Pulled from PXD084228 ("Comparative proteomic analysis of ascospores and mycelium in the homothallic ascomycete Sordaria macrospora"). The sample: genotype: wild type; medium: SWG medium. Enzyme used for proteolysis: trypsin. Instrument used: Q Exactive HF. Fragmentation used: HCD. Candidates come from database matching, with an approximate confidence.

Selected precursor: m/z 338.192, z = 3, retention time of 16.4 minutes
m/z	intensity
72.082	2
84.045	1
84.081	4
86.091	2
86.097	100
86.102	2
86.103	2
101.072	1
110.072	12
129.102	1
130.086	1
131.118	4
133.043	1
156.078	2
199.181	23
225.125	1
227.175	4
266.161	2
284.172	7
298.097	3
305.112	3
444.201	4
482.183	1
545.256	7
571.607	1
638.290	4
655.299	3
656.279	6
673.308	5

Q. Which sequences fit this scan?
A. LLIQTC[+57.0215]HK
P(correct): 99%

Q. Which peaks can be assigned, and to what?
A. 284.172: y2, 444.201: y3, 673.308: y5, 227.175: b2, 129.102: y1-H2O, 130.086: y1-NH3, 266.161: y2-H2O, 655.299: y5-H2O, 656.279: y5-NH3, 199.181: a2, 298.097: int C[+57.0215]H, 84.045: immonium Q-NH3, 84.081: immonium K-NH3, 86.097: immonium L/I, 101.072: immonium Q, 110.072: immonium H, 133.043: immonium C(cam)

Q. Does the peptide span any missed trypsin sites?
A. Count: 0.

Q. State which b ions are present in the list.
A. b2.

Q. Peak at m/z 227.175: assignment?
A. Ion b2 is the peak at m/z 227.175: the first 2 residues (LL), charge 1+.